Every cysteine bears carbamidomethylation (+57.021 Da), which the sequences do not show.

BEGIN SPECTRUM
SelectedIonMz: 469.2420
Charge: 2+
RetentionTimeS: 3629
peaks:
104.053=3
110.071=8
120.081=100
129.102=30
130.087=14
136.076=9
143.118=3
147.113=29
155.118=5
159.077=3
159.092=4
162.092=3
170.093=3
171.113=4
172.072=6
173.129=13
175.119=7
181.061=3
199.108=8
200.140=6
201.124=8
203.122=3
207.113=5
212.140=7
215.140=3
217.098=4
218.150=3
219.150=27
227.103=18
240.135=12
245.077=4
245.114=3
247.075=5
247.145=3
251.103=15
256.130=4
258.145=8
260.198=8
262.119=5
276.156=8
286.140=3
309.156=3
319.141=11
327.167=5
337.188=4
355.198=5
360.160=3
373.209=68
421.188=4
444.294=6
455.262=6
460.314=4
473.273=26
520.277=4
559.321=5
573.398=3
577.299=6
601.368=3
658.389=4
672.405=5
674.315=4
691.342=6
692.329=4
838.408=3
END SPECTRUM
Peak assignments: 147.113 is y1 | 276.156 is y2 | 373.209 is y3 | 520.277 is y4 | 577.299 is y5 | 691.342 is y6 | 838.408 is y7 | 247.145 is b2 | 129.102 is y1-H2O | 130.087 is y1-NH3 | 258.145 is y2-H2O | 355.198 is y3-H2O | 674.315 is y6-NH3 | 219.150 is a2 | 172.072 is int. NG | 199.108 is int. PE-CO | 227.103 is int. PE | 262.119 is int. FN | 319.141 is int. FNG | 120.081 is F immonium
Sequence: VFNGFPEK
Estimated probability: 99%
Close rivals: n/a
Mods: none
Calculated monoisotopic mass: 936.4705 Da
Mass error: -1.1 ppm
Bond coverage: 7 of 7
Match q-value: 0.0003
From protein: Thioredoxin family protein (HMPREF0397_0930, D5RCJ5)
Location: 125-132
Neutral mass: 936.469 Da

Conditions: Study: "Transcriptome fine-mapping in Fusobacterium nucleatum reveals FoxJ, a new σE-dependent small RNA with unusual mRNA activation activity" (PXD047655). The sample was sourced from Fusobacterium nucleatum subsp. nucleatum ATCC 23726. Recorded for this sample: strain: ATCC 23726; material: cells; genome: NZ_CP028109.1. Proteins were cut into peptides with trypsin. MS2 spectra: HCD, acquired on Orbitrap Fusion.